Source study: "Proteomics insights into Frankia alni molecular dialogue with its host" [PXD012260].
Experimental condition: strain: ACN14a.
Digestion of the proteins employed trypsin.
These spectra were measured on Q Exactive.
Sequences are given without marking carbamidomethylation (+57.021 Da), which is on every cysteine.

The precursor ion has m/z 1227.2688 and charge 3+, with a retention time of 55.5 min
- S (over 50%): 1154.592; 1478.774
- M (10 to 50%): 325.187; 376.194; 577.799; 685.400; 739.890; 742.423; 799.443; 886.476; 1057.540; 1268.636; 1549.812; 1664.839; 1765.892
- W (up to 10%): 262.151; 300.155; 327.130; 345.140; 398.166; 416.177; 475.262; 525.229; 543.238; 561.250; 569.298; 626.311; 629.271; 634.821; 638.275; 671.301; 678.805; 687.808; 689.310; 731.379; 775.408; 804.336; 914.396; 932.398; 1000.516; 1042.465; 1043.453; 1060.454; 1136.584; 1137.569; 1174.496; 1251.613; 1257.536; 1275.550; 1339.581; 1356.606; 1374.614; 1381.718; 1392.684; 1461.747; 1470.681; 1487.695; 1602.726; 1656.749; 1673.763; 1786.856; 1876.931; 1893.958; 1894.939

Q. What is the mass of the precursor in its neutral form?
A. 3678.785 Da, from (m/z − 1.00728) × 3.

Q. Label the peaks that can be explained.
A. 262.151 (y2), 376.194 (y3), 475.262 (y4), 685.400 (y6), 742.423 (y7), 799.443 (y8), 886.476 (y9), 1000.516 (y10), 1057.540 (y11), 1154.592 (y12), 577.799 (y12++), 1268.636 (y13), 634.821 (y13++), 1381.718 (y14), 1478.774 (y15), 739.890 (y15++), 1549.812 (y16), 775.408 (y16++), 1664.839 (y17), 1765.892 (y18), 1893.958 (y19), 561.250 (b6), 689.310 (b7), 804.336 (b8), 932.398 (b9), 1060.454 (b10), 1174.496 (b11), 1275.550 (b12), 1374.614 (b13), 1487.695 (b14), 1602.726 (b15), 1673.763 (b16), 1786.856 (b17), 1136.584 (y12-H2O), 1137.569 (y12-NH3), 1251.613 (y13-NH3), 626.311 (y13-NH3++), 1461.747 (y15-NH3), 731.379 (y15-NH3++), 1876.931 (y19-NH3), 543.238 (b6-H2O), 671.301 (b7-H2O), 1257.536 (b12-H2O), 1356.606 (b13-H2O), 1470.681 (b14-NH3), 1656.749 (b16-NH3), 300.155 (internal-LDA), 325.187 (internal-PIN), 327.130 (internal-QTD-H2O), 345.140 (internal-QTD), 416.177 (internal-QTDA)

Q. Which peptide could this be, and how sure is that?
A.
- TGDSTVQDQQNTVLDAIQTDAPINPGNSGGPLVNSR - 0.99

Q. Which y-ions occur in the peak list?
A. y2, y3, y4, y6, y7, y8, y9, y10, y11, y12, y13, y14, y15, y16, y17, y18 and y19.

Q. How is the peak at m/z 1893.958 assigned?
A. The ion y19 gives the peak at m/z 1893.958; it corresponds to the last 19 residues (QTDAPINPGNSGGPLVNSR), charge 1+.